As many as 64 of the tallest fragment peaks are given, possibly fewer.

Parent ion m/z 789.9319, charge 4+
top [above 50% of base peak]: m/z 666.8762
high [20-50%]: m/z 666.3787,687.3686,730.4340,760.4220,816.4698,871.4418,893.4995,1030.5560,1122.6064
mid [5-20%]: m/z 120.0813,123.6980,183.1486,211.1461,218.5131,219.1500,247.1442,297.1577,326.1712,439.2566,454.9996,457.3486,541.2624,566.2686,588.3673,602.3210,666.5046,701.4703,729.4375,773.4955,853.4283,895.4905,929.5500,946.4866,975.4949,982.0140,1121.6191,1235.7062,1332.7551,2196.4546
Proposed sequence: ITVAEVEELLPAGSLDPNEIHIPGIFVQR [0.90]
Modified residues: none | Chemical formula: C143H230N36O44 | Calculated monoisotopic mass: 3155.6867 Da | Precursor error: +3.7 ppm | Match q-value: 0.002
Labelled peaks:
ion	m/z
y7+	816.4698
y19++	1030.5560
y13++	760.4220
y19+++	687.3686
b8+	871.4418
internal PAGSLD	541.2624
internal LDP	326.1712
b8-H2O+	853.4283
y8+	929.5500
y18++	982.0140
y17++	946.4866
Imm-F	120.0813

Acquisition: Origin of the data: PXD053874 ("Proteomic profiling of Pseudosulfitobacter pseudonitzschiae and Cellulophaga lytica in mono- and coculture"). Species listed for the study: Cellulophaga lytica and Pseudosulfitobacter pseudonitzschiae. Experimental condition: material: cells from agar colonies; medium: RMAR agar (1.2% agar). The protease used was trypsin. For these measurements the instrument was Orbitrap Exploris 480 and fragmentation was done by HCD.